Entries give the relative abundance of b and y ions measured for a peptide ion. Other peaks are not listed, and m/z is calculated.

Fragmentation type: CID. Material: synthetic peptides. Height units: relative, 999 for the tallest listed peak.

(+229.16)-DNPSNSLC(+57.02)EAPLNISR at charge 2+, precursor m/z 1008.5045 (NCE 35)
345.20 493 b1+
375.24 39 y3+
450.25 13 y8++
459.24 350 b2+
489.28 65 y4+
530.27 13 y9++
556.29 91 b3+
602.36 52 y5+
630.32 39 y11++
643.32 117 b4+
687.35 52 y12++
699.41 921 y6+
730.86 39 y13++
757.37 311 b5+
770.45 986 y7+
779.39 91 y14++
836.41 558 y15++
844.40 285 b6+
899.49 298 y8+
957.48 428 b7+
1059.53 558 y9+
1117.51 208 b8+
1172.61 285 y10+
1246.56 999 b9+
1259.64 376 y11+
1317.59 973 b10+
1373.68 195 y12+
1414.65 26 b11+
1460.72 130 y13+
1527.73 104 b12+
1557.77 843 y14+
1641.77 65 b13+
1671.81 480 y15+
1754.86 26 b14+
1841.89 156 b15+

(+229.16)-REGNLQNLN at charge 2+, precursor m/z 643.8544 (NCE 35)
246.14 20 y2+
343.69 50 b4++
360.19 30 y3+
386.27 80 b1+
400.23 40 b5++
464.26 150 b6++
488.25 20 y4+
515.31 90 b2+
521.29 539 b7++
572.34 80 b3+
577.83 999 b8++
601.33 60 y5+
686.38 30 b4+
715.37 10 y6+
772.39 30 y7+
799.46 60 b5+
901.44 10 y8+
927.52 70 b6+
1041.56 50 b7+

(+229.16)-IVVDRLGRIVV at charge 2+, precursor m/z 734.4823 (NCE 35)
343.25 80 b1+
406.78 60 y7++
442.32 90 b2+
486.34 20 y4+
491.82 10 b7++
513.82 20 y9++
541.39 70 b3+
543.36 40 y5+
563.36 20 y10++
569.87 190 b8++
626.41 190 b9++
656.45 999 y6+
675.94 979 b10++
812.55 689 y7+
927.57 20 y8+
982.62 30 b7+
1026.64 20 y9+
1125.71 30 y10+
1251.81 10 b9+

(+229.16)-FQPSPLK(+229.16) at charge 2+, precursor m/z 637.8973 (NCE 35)
376.28 200 y1+
377.24 330 b1+
489.36 30 y2+
505.30 679 b2+
586.41 310 y3+
602.35 20 b3+
673.44 90 y4+
689.38 150 b4+
770.50 999 y5+
898.56 60 y6+
899.52 90 b6+

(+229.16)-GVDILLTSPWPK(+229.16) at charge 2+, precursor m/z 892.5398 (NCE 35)
287.19 30 b1+
376.28 70 y1+
386.26 60 b2+
472.77 40 y6++
473.33 999 y2+
501.29 629 b3+
614.37 240 b4+
659.41 80 y3+
699.91 40 y10++
727.46 430 b5+
756.46 659 y4+
840.54 480 b6+
843.49 350 y5+
941.59 260 b7+
944.54 330 y6+
1028.62 290 b8+
1057.62 260 y7+
1125.67 20 b9+
1170.71 170 y8+
1283.79 380 y9+
1311.75 290 b10+
1398.82 60 y10+
1497.89 10 y11+

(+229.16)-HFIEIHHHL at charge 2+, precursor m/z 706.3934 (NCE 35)
269.16 170 y2+
367.23 40 b1+
406.22 150 y3+
435.26 10 b5++
503.79 90 b6++
514.30 70 b2+
543.28 70 y4+
572.32 340 b7++
627.38 240 b3+
640.85 999 b8++
656.36 160 y5+
756.42 260 b4+
785.41 20 y6+
869.51 260 b5+
898.49 30 y7+
1006.57 430 b6+
1045.56 70 y8+
1143.63 460 b7+

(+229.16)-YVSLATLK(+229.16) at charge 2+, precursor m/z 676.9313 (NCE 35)
376.28 470 y1+
393.23 609 b1+
489.36 250 y2+
492.30 490 b2+
579.33 480 b3+
590.41 569 y3+
661.44 659 y4+
692.42 350 b4+
763.46 539 b5+
774.53 350 y5+
861.56 999 y6+
864.50 290 b6+
960.63 789 y7+
977.59 130 b7+

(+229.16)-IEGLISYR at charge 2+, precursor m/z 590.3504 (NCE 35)
175.12 160 y1+
338.18 100 y2+
343.25 460 b1+
425.21 170 y3+
472.30 929 b2+
529.32 170 b3+
538.30 140 y4+
642.40 789 b4+
651.38 40 y5+
708.40 949 y6+
755.49 999 b5+
837.45 889 y7+
842.52 649 b6+
1005.58 290 b7+

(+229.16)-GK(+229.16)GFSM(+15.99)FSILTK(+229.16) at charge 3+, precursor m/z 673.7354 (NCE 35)
376.28 500 y1+
477.32 999 y2+
541.81 250 b6++
590.41 999 y3+
615.34 500 b7++
658.86 500 b8++
659.87 500 y9++
701.47 250 b3+
703.49 250 y4+
715.40 999 b9++
771.94 999 b10++
790.52 500 y5+
822.47 250 b11++

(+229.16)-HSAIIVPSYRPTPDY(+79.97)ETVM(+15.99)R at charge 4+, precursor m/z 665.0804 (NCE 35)
319.69 60 b4++
376.24 190 b5++
425.77 170 b6++
525.30 40 b3+
603.26 100 y14+++
604.24 220 y9++
636.29 80 y15+++
638.38 130 b4+
751.47 80 b5+
812.35 10 y12++
850.53 60 b6+
855.86 30 y13++
904.39 999 y14++
953.92 70 y15++
1010.47 30 y16++

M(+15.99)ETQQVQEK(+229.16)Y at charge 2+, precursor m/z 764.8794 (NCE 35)
277.09 90 b2+
378.13 70 b3+
506.19 80 b4+
512.29 20 y6++
539.34 509 y2+
576.32 30 y7++
626.84 120 y8++
634.25 210 b5+
668.38 360 y3+
674.34 999 b9++
691.36 10 y9++
733.32 599 b6+
796.44 969 y4+
861.38 110 b7+
895.51 460 y5+
990.42 130 b8+
1023.57 290 y6+
1151.63 160 y7+
1252.67 100 y8+

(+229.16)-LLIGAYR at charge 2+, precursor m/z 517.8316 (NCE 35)
175.12 220 y1+
338.18 30 y2+
343.25 410 b1+
409.22 30 y3+
456.34 460 b2+
466.24 240 y4+
569.42 330 b3+
579.32 340 y5+
626.44 430 b4+
692.41 659 y6+
697.48 999 b5+
860.54 360 b6+

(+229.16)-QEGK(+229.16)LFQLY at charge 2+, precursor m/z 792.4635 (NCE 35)
358.23 50 b1+
451.28 50 b4++
487.27 90 b2+
507.82 100 b5++
544.29 20 b3+
581.36 180 b6++
645.38 999 b7++
701.93 549 b8++
901.55 30 b4+
1014.63 40 b5+
1040.63 10 y6+
1097.66 120 y7+
1161.70 50 b6+
1226.70 70 y8+